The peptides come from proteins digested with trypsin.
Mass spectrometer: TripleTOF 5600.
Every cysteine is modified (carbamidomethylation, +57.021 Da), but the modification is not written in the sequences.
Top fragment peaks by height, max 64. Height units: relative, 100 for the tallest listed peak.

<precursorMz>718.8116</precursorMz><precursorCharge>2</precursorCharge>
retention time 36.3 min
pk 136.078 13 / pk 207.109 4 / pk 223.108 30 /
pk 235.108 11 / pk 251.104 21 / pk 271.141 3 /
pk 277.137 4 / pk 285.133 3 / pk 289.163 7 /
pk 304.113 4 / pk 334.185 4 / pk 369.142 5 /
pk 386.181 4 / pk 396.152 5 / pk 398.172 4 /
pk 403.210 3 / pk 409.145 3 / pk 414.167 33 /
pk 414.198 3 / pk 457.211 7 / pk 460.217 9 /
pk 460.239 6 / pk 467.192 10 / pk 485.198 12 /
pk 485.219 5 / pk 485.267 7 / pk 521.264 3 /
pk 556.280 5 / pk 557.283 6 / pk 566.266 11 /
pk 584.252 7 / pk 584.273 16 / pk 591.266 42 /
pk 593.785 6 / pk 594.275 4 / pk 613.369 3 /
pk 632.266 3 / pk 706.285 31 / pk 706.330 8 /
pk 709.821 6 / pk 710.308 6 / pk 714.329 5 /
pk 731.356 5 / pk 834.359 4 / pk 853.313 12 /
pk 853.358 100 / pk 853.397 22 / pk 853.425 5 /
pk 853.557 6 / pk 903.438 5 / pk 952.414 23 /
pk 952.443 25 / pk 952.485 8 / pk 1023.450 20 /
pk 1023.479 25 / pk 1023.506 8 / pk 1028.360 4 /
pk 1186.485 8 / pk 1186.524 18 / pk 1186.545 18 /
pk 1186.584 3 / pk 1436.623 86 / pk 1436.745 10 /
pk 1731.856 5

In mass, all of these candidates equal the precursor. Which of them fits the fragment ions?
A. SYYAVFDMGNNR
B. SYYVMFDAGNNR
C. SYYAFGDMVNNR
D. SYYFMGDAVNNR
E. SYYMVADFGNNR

It is A, SYYAVFDMGNNR. Count of matched b and y ions: 13 for A, 7 for B, 9 for C, 6 for D and 7 for E.

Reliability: 99%
Peak assignments: Y immonium 136.078, a2 223.108, internal-YA 235.108, b2 251.104, y2 289.163, y3-NH3 386.181, b3-H2O 396.152, internal-YYA 398.172, y3 403.210, b3 414.167, a4 457.211, y4 460.217, b4-H2O 467.192, b4 485.198, a5 556.280, b5-H2O 566.266, b5 584.273, y5 591.266, y6 706.285, parent-H2O++ 709.821, parent-NH3++ 710.308, y7 853.358, y8 952.443, y9 1023.479, y10 1186.524, parent 1436.623